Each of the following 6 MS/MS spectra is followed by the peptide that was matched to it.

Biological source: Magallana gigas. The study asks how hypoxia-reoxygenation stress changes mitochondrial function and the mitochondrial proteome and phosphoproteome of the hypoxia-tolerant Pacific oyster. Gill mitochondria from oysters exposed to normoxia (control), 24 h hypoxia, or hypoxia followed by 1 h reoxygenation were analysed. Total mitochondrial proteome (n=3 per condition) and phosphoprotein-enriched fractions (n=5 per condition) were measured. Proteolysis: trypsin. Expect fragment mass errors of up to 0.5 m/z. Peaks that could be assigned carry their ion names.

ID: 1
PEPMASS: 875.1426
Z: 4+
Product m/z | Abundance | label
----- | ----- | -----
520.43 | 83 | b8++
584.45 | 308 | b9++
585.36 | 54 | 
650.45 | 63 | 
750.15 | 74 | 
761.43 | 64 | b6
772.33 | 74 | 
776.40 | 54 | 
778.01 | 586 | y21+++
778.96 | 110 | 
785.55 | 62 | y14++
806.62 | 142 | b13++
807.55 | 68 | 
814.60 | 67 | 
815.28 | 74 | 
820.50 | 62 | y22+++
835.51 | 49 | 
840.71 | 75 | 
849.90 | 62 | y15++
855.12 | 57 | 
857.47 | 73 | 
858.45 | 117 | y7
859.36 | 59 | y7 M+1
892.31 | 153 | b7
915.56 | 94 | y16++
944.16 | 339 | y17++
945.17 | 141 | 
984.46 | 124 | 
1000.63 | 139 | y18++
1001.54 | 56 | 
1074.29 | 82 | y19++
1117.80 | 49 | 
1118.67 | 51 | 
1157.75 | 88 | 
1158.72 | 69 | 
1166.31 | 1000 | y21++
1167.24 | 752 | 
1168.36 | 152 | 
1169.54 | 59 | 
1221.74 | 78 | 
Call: FRC[Carbamidomethyl]PEAMFQPSFLGMESSGIHETSYNSIM[Oxidation]K
ID confidence: very likely
Other possibilities: none close
Neutral mass: 3496.541 Da

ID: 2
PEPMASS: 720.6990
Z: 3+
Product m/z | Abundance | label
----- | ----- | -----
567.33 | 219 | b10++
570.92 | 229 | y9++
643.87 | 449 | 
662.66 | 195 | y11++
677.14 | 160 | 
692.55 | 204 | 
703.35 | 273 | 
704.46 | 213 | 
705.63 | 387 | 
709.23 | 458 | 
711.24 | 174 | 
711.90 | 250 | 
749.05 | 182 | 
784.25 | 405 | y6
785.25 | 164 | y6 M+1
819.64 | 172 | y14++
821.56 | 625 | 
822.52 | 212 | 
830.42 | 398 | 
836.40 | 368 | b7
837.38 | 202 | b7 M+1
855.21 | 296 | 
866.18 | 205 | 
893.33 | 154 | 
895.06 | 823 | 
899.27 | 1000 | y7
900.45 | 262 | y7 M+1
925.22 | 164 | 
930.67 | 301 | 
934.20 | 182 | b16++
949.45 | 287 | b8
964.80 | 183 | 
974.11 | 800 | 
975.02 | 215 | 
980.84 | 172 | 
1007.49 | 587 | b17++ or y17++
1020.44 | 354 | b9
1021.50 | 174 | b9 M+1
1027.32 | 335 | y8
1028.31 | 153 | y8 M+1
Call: FYDPLSLIALQDPETYFK
ID confidence: near certain
Other possibilities: none close
Neutral mass: 2159.075 Da

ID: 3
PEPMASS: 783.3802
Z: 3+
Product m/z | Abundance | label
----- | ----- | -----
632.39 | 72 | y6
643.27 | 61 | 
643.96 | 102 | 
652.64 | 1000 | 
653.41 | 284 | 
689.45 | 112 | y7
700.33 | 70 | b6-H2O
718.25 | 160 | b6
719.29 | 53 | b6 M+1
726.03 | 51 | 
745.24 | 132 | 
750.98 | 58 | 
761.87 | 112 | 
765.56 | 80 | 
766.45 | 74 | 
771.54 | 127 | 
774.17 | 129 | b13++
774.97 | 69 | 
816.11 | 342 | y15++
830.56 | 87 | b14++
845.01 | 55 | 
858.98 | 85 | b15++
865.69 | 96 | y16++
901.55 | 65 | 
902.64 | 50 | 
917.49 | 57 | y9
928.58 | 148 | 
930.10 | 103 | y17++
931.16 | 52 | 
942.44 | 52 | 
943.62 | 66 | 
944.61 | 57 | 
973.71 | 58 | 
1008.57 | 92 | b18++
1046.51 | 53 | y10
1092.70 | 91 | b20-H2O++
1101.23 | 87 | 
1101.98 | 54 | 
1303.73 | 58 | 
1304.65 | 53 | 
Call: ETC[Carbamidomethyl]VEVPTVTWEDIGGLESVK
ID confidence: very likely
Other possibilities: none close
Neutral mass: 2347.119 Da

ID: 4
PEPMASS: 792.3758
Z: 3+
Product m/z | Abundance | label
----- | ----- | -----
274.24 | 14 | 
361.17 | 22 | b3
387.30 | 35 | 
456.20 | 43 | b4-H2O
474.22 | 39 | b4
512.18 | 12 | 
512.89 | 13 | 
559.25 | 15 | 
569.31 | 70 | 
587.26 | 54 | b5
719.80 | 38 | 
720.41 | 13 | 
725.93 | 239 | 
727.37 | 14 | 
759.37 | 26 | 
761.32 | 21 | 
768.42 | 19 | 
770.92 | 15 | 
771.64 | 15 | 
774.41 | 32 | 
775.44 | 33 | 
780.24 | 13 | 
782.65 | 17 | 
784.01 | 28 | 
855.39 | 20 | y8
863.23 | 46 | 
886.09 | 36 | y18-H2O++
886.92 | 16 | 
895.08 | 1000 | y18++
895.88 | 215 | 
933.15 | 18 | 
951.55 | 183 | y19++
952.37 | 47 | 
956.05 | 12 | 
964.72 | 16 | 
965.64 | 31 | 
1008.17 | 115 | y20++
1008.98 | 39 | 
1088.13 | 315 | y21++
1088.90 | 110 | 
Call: TVC[Carbamidomethyl]LIPTSAHGTNPASAQM[Oxidation]AGM[Oxidation]K
ID confidence: very likely
Other possibilities: none close
Neutral mass: 2374.106 Da

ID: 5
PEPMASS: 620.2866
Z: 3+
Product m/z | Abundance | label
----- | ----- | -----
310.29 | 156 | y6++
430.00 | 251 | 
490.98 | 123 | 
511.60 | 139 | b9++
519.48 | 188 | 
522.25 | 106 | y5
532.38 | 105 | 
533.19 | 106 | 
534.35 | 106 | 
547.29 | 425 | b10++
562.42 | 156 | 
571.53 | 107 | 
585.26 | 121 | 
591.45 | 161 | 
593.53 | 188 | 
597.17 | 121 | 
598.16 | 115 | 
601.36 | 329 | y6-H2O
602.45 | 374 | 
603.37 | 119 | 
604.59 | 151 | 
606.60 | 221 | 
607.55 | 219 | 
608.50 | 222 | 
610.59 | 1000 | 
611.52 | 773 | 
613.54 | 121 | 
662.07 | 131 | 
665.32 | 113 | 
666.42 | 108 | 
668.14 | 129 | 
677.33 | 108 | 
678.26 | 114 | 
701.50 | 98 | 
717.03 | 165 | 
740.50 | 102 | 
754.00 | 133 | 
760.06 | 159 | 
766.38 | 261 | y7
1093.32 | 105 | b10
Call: TGEEKFVC[Carbamidomethyl]AAFPSAC[Carbamidomethyl]GK
ID confidence: very likely
Other possibilities: none close
Neutral mass: 1857.838 Da

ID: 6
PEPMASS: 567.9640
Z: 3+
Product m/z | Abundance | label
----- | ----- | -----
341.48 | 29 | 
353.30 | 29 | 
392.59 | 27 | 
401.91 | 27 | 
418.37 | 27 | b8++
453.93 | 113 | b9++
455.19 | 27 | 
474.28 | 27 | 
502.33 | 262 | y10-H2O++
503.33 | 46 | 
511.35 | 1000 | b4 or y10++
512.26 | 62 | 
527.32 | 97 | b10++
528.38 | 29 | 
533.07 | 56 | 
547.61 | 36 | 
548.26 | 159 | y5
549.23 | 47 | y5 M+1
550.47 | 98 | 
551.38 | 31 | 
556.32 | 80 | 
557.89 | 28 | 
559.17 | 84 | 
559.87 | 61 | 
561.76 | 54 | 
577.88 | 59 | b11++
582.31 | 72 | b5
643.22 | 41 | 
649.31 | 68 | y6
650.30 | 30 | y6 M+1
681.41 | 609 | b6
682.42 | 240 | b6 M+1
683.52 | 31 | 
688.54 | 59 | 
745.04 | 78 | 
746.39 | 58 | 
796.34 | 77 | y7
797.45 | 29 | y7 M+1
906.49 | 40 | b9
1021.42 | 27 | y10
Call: HIIFAVPGAFTPGC[Carbamidomethyl]SK
ID confidence: very likely
Other possibilities: none close
Neutral mass: 1700.870 Da